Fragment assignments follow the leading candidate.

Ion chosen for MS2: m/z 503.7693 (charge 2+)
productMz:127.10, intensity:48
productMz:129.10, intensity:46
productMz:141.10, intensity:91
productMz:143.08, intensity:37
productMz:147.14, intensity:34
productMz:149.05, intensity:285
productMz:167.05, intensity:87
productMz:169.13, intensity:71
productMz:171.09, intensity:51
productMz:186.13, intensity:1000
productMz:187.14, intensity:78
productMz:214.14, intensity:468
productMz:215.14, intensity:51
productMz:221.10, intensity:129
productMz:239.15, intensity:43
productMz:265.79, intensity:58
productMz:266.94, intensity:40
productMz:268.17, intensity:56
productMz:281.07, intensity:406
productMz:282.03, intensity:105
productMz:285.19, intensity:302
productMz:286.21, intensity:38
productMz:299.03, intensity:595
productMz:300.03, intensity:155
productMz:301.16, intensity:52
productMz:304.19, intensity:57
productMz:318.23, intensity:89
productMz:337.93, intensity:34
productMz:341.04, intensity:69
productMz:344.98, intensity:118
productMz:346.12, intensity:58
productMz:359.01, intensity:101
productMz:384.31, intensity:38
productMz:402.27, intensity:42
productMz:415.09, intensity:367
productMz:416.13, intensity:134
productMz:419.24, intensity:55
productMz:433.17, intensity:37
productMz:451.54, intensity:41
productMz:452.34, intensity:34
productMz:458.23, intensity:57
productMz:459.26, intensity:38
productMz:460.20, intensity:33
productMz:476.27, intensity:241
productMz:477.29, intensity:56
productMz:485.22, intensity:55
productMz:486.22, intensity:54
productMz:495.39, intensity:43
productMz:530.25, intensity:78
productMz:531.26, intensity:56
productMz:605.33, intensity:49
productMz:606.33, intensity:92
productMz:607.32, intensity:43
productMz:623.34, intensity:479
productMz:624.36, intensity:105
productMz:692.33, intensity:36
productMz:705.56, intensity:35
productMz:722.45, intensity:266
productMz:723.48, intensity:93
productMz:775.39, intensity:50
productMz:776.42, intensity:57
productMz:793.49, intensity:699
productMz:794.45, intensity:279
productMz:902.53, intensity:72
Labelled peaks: 147.14: y1 +K; 318.23: y3 +NG; 419.24: y4 +T; 476.27: y5 +G; 623.34: y6 +F; 722.45: y7 +V; 793.49: y8 +A; 214.14: b2 +NV; 285.19: b3 +A; 384.31: b4 +V; 129.10: y1-H2O; 402.27: y4-NH3; 458.23: y5-H2O; 605.33: y6-H2O; 606.33: y6-NH3; 776.42: y8-NH3; 268.17: b3-NH3; 186.13: a2; 477.29: y5 iso1; 607.32: y6-NH3 iso1; 624.36: y6 iso1; 723.48: y7 iso1; 794.45: y8 iso1
Call: NVAVFGTNGK (prob. 99%)
Formula: C44H71N13O14
Precursor mass error: -0.3 ppm
Explained intensity: 54%
Backbone bonds with an ion: 7 of 9
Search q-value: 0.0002
From protein: Flavodoxin/nitric oxide synthase (Ccel_2544, B8I6A7)
Taxon: Ruminiclostridium cellulolyticum
Precursor neutral mass: 1005.524 Da

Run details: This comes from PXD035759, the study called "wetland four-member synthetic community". Sample details: organism: Ruminiclostridium cellulolyticum + Desulfovibrio vulgaris + Methanospirillum hungatei + Methanosaeta concilii; strain: H10 + Hildenborough + JF-1 + GP6; material: cells (quad-culture cell pellet); medium: modified VM medium with 10 g/L cellulose. Peptides were generated by digestion with trypsin. Instrument: LTQ Orbitrap Elite, HCD. MS2 resolution: low (0.5 m/z tolerance).